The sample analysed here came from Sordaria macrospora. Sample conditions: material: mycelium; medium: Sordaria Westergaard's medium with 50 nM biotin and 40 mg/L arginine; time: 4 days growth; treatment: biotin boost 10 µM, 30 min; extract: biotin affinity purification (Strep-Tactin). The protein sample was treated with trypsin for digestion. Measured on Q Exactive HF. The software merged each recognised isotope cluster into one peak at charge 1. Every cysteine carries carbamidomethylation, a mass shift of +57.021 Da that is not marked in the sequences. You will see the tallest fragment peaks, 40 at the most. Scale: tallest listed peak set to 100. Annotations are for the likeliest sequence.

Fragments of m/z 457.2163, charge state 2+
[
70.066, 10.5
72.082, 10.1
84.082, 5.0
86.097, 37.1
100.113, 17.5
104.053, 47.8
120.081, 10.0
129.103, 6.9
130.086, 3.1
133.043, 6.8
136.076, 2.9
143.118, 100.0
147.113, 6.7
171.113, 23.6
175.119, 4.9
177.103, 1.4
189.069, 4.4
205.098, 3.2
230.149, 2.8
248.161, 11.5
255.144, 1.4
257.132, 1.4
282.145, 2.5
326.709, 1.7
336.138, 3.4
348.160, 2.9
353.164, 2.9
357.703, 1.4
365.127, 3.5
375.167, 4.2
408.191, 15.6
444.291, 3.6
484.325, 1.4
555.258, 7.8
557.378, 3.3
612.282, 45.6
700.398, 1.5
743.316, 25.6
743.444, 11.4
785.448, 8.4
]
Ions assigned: 147.113 (y1 +K), 248.161 (y2 +T), 408.191 (y3 +C), 555.258 (y4 +F), 612.282 (y5 +G), 743.316 (y6 +M), 171.113 (b2 +GL), 129.103 (y1-18), 130.086 (y1-17), 230.149 (y2-18), 143.118 (a2), 177.103 (internal GF-28), 189.069 (internal MG), 205.098 (internal GF), 336.138 (internal MGF), 365.127 (internal GFC), 84.082 (K-17 immonium), 86.097 (L/I immonium), 104.053 (M immonium), 120.081 (F immonium), 133.043 (C(cam) immonium)
Likeliest peptide: GLMGFCTK [high]
Mods: only the fixed ones
Elemental formula: C39H64N10O11S2
Precursor mass error: -1.9 ppm
Share of listed intensity explained: 80%
Backbone bonds with an ion: 6 of 7
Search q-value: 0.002
Cleavage: one end was not made by the enzyme
Residues the ladder does not order: G1-L2